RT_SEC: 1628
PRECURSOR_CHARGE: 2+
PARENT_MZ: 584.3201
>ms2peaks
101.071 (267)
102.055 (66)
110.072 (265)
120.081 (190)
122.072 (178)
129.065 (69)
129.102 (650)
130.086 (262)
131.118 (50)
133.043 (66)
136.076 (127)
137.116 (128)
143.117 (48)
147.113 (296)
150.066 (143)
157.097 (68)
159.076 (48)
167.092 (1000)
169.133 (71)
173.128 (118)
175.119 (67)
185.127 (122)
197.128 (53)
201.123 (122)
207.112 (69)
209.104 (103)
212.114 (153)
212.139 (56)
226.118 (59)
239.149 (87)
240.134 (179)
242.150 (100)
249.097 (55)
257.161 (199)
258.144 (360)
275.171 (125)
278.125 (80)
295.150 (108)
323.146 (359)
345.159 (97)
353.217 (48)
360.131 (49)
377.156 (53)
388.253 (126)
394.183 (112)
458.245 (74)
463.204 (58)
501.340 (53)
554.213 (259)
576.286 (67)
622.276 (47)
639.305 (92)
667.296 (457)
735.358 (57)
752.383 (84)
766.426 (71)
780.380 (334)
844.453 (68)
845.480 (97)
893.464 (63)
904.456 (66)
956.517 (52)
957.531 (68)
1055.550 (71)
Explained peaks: [(101.071, "imm. Q"), (110.072, "imm. H"), (129.102, "y1-18"), (130.086, "y1-17"), (133.043, "imm. C(cam)"), (147.113, "y1"), (167.092, "a1"), (242.150, "internal LQ"), (257.161, "y2-18"), (258.144, "y2-17"), (275.171, "y2"), (295.150, "a2"), (323.146, "b2"), (345.159, "internal AC[+57.0215]L"), (360.131, "internal QAC[+57.0215]"), (377.156, "b3-17"), (388.253, "y3"), (394.183, "b3"), (458.245, "internal AC[+57.0215]LL"), (501.340, "y4"), (554.213, "b4"), (639.305, "a5"), (667.296, "b5"), (752.383, "a6"), (780.380, "b6"), (893.464, "b7"), (956.517, "y8-17")]
Proposed sequence: [+57.0215]-HQAC[+57.0215]LLLQK
Confidence in the match: low, 50%
Next best: H[+57.0215]QAC[+57.0215]LLLQK [very low, 25%]
The site of the modification is ambiguous.

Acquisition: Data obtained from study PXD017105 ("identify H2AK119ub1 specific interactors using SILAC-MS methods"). The sample is from Homo sapiens. The sample: strain: HEK293T; material: nuclear extract pull-down; extract: mononucleosome pull-down, in-gel digest; bait: H2AK119ub1 mononucleosome and unmodified H2A mononucleosome mixed. Proteins were proteolysed with trypsin. The peptide ions were fragmented by HCD; the mass spectrometer was Q Exactive.